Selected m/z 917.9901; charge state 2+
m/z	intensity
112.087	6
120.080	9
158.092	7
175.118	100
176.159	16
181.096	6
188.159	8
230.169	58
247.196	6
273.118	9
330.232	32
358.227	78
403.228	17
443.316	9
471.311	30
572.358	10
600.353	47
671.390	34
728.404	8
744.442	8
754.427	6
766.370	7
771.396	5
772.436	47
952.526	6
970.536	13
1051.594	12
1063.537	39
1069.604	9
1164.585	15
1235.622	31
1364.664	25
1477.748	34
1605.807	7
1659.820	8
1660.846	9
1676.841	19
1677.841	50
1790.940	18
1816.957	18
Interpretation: [+229.1629]-QLEATPTVFSELDR
ID confidence: secure, 99%
Modifications: a TMT 6/10/11-plex tag on the N-terminus | Backbone bonds with an ion: 9 of 13 | Protein match: glutamyl aminopeptidase (NEMVEDRAFT_v1g207110, A7S5H5) | Species: Nematostella vectensis | Precursor neutral mass: 1833.966 Da
Fragment annotation: imm. R-NH3 at 112.087 | imm. F at 120.080 | y(1)-NH3 at 158.092 | y(1) at 175.118 | whole tag at 230.169 | y(2)-NH3 at 273.118 | a(1) at 330.232 | b(1) at 358.227 | y(3) at 403.228 | a(2) at 443.316 | b(2) at 471.311 | a(3) at 572.358 | b(3) at 600.353 | b(4) at 671.390 | a(5) at 744.442 | b(5)-H2O at 754.427 | y(6) at 766.370 | b(5) at 772.436 | b(7)-H2O at 952.526 | b(7) at 970.536 | b(8)-H2O at 1051.594 | y(9) at 1063.537 | b(8) at 1069.604 | y(10) at 1164.585 | y(11) at 1235.622 | y(12) at 1364.664 | y(13) at 1477.748 | b(13) at 1660.846

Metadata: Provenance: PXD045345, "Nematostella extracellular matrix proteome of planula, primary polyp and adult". Derived from Nematostella vectensis. Sample conditions: material: decellularized mesoglea (extracellular matrix). The sample was digested using trypsin. Note that the instrument was Q Exactive.